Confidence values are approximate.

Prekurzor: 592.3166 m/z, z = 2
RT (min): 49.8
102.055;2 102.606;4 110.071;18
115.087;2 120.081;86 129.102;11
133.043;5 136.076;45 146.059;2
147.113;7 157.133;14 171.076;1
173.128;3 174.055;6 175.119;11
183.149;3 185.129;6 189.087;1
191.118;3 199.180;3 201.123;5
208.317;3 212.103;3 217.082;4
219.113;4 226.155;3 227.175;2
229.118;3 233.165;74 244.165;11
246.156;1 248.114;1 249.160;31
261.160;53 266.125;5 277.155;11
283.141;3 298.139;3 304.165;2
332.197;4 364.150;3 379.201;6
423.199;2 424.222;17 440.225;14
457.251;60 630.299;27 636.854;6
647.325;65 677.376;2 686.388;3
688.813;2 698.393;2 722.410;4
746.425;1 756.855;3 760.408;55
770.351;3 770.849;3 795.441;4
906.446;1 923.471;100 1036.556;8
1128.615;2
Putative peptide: FLYIW(+3.99)PNAR
Match probability: 90%
Other candidates: none
Modified residues: oxidation to kynurenine on W5
Molecular formula: C58H82N14O13
Theoretical neutral mass: 1182.6186 Da
Precursor mass error: +0.1 ppm
Explained intensity: 78%
Bond coverage: 7 of 8
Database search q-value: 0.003
Protein: Methylcrotonoyl-CoA carboxylase beta chain, mitochondrial (MCCC2, Q9HCC0)
Species: Homo sapiens
Order not fixed by the main ion series: P6-N7
Peaks accounted for:
102.055;2[?] 102.606;4[?] 110.071;18[?]
115.087;2[?] 120.081;86[Imm-F] 129.102;11[?]
133.043;5[?] 136.076;45[Imm-Y] 146.059;2[?]
147.113;7[?] 157.133;14[?] 171.076;1[?]
173.128;3[?] 174.055;6[?] 175.119;11[y1]
183.149;3[?] 185.129;6[?] 189.087;1[?]
191.118;3[?] 199.180;3[?] 201.123;5[?]
208.317;3[?] 212.103;3[int PN] 217.082;4[?]
219.113;4[?] 226.155;3[?] 227.175;2[?]
229.118;3[?] 233.165;74[a2] 244.165;11[?]
246.156;1[y2] 248.114;1[?] 249.160;31[int LY-CO]
261.160;53[b2] 266.125;5[?] 277.155;11[int LY]
283.141;3[int PNA] 298.139;3[?] 304.165;2[int IW(+3.99)]
332.197;4[?] 364.150;3[?] 379.201;6[?]
423.199;2[?] 424.222;17[b3] 440.225;14[y4-NH3]
457.251;60[y4] 630.299;27[y5-NH3] 636.854;6[?]
647.325;65[y5] 677.376;2[?] 686.388;3[?]
688.813;2[?] 698.393;2[?] 722.410;4[?]
746.425;1[?] 756.855;3[?] 760.408;55[y6]
770.351;3[?] 770.849;3[?] 795.441;4[?]
906.446;1[y7-NH3] 923.471;100[y7] 1036.556;8[y8]
1128.615;2[?]

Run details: Material from Homo sapiens was analysed. Sample conditions: material: right atrium biopsy; clinical group: mitral valve regurgitation; fraction: 7. The protein sample was treated with trypsin for digestion. MS/MS on Q Exactive, fragmentation by HCD.